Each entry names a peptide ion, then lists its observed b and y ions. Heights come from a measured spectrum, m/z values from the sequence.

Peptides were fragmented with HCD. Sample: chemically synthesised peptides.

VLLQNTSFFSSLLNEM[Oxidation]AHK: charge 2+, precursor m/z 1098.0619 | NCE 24
213.160=0.45 (b2)
284.172=0.21 (y2)
326.244=0.13 (b3)
355.209=0.12 (y3)
454.302=0.27 (b4)
502.244=0.24 (y4)
568.345=0.29 (b5)
631.287=0.20 (y5)
669.393=0.32 (b6)
745.330=0.60 (y6)
756.425=0.11 (b7)
814.393=0.12 (y14^2)
858.414=0.33 (y7)
871.414=0.13 (y15^2)
935.444=0.70 (y16^2)
971.498=0.26 (y8)
991.986=1.00 (y17^2)
1048.528=0.13 (y18^2)
1050.562=0.16 (b9)
1058.530=0.47 (y9)
1137.594=0.08 (b10)
1145.562=0.95 (y10)
1224.626=0.15 (b11)
1292.630=0.78 (y11)
1439.699=0.50 (y12)
1526.731=0.54 (y13)
1627.778=0.27 (y14)
1741.821=0.37 (y15)
1869.880=0.11 (y16)

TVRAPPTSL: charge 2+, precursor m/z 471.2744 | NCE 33
132.102=0.77 (y1)
201.123=0.22 (b2)
214.634=0.07 (b4^2)
219.134=1.00 (y2)
263.161=0.88 (b5^2)
311.687=0.24 (b6^2)
357.224=0.31 (b3)
362.211=0.08 (b7^2)
417.234=0.07 (y4)
428.262=0.63 (b4)
514.287=0.12 (y5)
525.314=0.20 (b5)
622.367=0.03 (b6)
723.415=0.91 (b7)
741.425=0.25 (y7)
810.447=0.44 (b8)
840.494=0.03 (y8)

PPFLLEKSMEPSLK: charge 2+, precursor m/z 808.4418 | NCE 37
147.113=0.65 (y1)
195.113=0.09 (b2)
260.197=0.24 (y2)
342.181=0.41 (b3)
347.229=0.21 (y3)
444.282=1.00 (y4)
455.265=0.42 (b4)
568.349=0.25 (b5)
573.324=0.07 (y5)
635.331=0.05 (b11^2)
697.392=0.32 (b6)
704.365=0.08 (y6)
759.915=0.08 (y13^2)
791.397=0.39 (y7)
825.487=0.14 (b7)
912.519=0.05 (b8)
1043.559=0.06 (b9)
1048.534=0.24 (y9)
1161.618=0.18 (y10)
1172.602=0.17 (b10)
1274.702=0.08 (y11)

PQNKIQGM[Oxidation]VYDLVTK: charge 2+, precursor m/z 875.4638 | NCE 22
226.119=0.47 (b2)
248.160=0.66 (y2)
460.313=0.61 (y4)
468.257=0.50 (b4)
575.340=0.40 (y5)
581.341=0.85 (b5)
709.399=0.74 (b6)
751.887=0.46 (b13^2)
762.908=0.71 (y13^2)
802.411=0.73 (b14^2)
826.937=0.45 (y14^2)
1169.587=1.00 (y10)
1282.671=0.58 (y11)
1290.615=0.62 (b11)
1502.767=0.66 (b13)

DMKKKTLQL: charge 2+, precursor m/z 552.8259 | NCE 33
132.102=0.16 (y1)
247.075=0.14 (b2)
260.160=0.26 (y2)
373.245=0.10 (y3)
375.170=0.06 (b3)
423.249=0.16 (b7^2)
429.792=0.47 (y7^2)
474.292=0.04 (y4)
487.279=0.83 (b8^2)
495.312=1.00 (y8^2)
503.265=0.16 (b4)
602.387=0.35 (y5)
631.360=0.12 (b5)
730.482=0.87 (y6)
732.407=0.10 (b6)
845.491=0.28 (b7)
858.577=0.45 (y7)
973.550=0.05 (b8)

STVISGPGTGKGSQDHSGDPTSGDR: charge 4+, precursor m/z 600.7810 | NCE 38
175.119=0.24 (y1)
189.087=0.24 (b2)
268.127=0.03 (y5^2)
288.155=0.11 (b3)
316.654=0.05 (y6^2)
347.167=0.03 (y3)
401.239=0.02 (b4)
434.199=0.05 (y4)
514.723=0.08 (y10^2)
515.229=0.05 (y15^3)
535.247=0.03 (y5)
619.277=0.19 (y19^3)
632.300=1.00 (y6)
638.284=0.19 (y20^3)
667.295=0.27 (y21^3)
704.990=0.04 (y22^3)
708.293=0.10 (y14^2)
747.327=0.03 (y7)
772.340=0.07 (y15^2)
800.851=0.12 (y16^2)
804.348=0.18 (y8)
851.375=0.05 (y17^2)
879.885=0.09 (y18^2)
891.380=0.22 (y9)
928.412=0.08 (y19^2)
956.923=0.03 (y20^2)
1028.439=0.07 (y10)
1143.466=0.04 (y11)
1415.578=0.03 (y14)

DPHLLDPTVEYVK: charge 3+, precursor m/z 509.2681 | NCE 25
147.113=0.14 (y1)
213.087=0.05 (b2)
246.181=0.07 (y2)
288.661=0.05 (b5^2)
319.181=0.14 (y5^2)
346.174=0.25 (b6^2)
350.146=0.07 (b3)
394.701=0.13 (b7^2)
409.245=0.18 (y3)
418.232=0.99 (y7^2)
445.224=0.14 (b8^2)
463.230=0.12 (b4)
475.745=0.06 (y8^2)
538.287=0.63 (y4)
559.280=0.02 (b10^2)
576.314=0.57 (b5)
637.356=1.00 (y5)
691.341=0.64 (b6)
738.403=0.38 (y6)
788.394=0.06 (b7)
835.456=0.25 (y7)
889.441=0.14 (b8)
950.483=0.02 (y8)

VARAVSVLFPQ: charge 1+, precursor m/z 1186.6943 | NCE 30
147.076=0.19 (y1)
244.129=0.72 (y2)
327.214=0.22 (b3)
391.198=0.38 (y3)
584.352=0.23 (b6)
796.504=0.48 (b8)
943.572=1.00 (b9)
1040.625=0.42 (b10)

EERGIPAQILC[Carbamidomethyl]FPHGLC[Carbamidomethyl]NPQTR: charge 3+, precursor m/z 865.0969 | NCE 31
175.119=0.23 (y1)
341.680=0.06 (b6^2)
415.194=0.08 (b3)
441.227=0.38 (b8^2)
472.215=0.05 (b4)
497.769=0.32 (b9^2)
501.278=0.25 (y4)
541.762=0.33 (y9^2)
554.311=0.09 (b10^2)
585.299=0.33 (b5)
590.288=0.37 (y10^2)
615.321=0.09 (y5)
634.327=0.06 (b11^2)
663.822=0.11 (y11^2)
743.838=0.07 (y12^2)
753.389=0.12 (b7)
775.352=0.17 (y6)
824.917=0.11 (b14^2)
853.428=0.16 (b15^2)
881.448=0.67 (b8)
888.436=0.14 (y7)
945.457=0.87 (y8)
994.532=0.32 (b9)
1004.996=0.06 (y17^2)
1047.006=0.08 (b18^2)
1082.516=0.38 (y9)
1107.616=0.23 (b10)
1159.562=0.06 (b20^2)
1179.569=1.00 (y10)
1267.646=0.20 (b11)
1326.637=0.13 (y11)
1414.715=0.30 (b12)
1486.668=0.16 (y12)
1599.752=0.11 (y13)